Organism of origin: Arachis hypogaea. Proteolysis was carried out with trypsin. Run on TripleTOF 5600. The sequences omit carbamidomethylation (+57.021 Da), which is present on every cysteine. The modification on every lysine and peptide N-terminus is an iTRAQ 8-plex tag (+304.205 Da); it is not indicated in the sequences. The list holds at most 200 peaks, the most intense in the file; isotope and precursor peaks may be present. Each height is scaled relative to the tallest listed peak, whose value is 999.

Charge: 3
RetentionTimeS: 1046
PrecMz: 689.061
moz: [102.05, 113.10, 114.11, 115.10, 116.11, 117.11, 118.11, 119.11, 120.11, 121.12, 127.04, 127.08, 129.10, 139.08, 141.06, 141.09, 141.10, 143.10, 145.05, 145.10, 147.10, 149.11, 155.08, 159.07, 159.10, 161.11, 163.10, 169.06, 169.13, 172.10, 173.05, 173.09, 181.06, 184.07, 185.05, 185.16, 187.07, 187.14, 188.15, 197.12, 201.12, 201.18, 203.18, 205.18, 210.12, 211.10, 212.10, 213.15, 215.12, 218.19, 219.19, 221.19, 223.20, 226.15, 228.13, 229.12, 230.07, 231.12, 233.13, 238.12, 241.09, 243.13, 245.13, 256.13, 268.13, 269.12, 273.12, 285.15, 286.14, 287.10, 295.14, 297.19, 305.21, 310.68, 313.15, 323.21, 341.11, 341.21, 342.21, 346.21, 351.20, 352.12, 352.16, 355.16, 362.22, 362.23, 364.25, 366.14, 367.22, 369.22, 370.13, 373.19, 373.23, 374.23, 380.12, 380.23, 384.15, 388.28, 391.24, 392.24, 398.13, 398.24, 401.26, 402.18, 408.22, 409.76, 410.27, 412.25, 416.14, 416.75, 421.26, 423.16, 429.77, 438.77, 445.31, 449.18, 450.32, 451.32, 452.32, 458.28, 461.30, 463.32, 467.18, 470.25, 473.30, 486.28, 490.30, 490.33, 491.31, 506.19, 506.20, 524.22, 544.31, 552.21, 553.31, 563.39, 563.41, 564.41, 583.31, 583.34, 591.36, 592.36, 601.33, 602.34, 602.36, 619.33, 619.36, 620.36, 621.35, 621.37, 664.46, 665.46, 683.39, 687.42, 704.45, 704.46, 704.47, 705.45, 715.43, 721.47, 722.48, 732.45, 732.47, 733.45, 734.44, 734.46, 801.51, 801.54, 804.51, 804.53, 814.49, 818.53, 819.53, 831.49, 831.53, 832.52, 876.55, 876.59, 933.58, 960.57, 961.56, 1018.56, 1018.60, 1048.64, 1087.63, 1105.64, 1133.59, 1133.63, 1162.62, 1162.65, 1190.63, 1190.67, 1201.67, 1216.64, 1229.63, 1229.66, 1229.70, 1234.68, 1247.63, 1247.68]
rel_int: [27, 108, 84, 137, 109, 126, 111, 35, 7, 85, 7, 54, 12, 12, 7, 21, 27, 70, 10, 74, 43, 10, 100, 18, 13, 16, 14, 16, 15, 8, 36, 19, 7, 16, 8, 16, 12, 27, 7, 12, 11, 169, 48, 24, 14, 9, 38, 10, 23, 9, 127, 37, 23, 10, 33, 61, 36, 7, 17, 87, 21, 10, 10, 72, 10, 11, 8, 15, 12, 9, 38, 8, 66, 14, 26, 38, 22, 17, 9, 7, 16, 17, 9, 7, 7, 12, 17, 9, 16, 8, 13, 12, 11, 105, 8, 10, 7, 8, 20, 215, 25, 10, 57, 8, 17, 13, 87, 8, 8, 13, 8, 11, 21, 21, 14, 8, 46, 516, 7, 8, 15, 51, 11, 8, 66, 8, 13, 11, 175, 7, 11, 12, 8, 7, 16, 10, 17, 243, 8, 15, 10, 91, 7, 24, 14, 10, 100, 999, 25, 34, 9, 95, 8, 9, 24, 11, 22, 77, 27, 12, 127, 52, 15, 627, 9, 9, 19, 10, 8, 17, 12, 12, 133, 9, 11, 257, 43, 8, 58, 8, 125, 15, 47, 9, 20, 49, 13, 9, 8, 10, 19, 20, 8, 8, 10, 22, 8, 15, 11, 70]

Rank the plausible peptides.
{"SVEIVEGNGGPGTIK": "99%"}

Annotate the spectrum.
113.10: reporter ion, 114.11: reporter ion, 115.10: reporter ion, 116.11: reporter ion, 117.11: reporter ion, 118.11: reporter ion, 119.11: reporter ion, 120.11: reporter ion, 121.12: reporter ion, 268.13: VEG-H2O internal, 286.14: VEG internal, 342.21: VEI internal, 364.25: a1, 369.22: PGTI internal, 392.24: b1, 401.26: y5-H2O^2, 410.27: y5^2, 429.77: y6-H2O^2, 438.77: y6^2, 451.32: y1, 452.32: y1 iso1, 458.28: y7-H2O^2, 463.32: a2, 473.30: b2-H2O, 491.31: b2, 544.31: y9-NH3^2, 564.41: y2, 592.36: a3, 602.34: b3-H2O, 620.36: b3, 665.46: y3, 683.39: precursor-NH3^3, 704.45: y4-H2O, 705.45: y4-NH3, 715.43: b4-H2O, 722.48: y4, 733.45: b4, 801.51: y5-H2O, 814.49: b5-H2O, 819.53: y5, 832.52: b5, 876.55: y6, 933.58: y7, 961.56: b6, 1018.56: b7, 1087.63: y9-NH3, 1216.64: y10-NH3, 1229.63: b10-NH3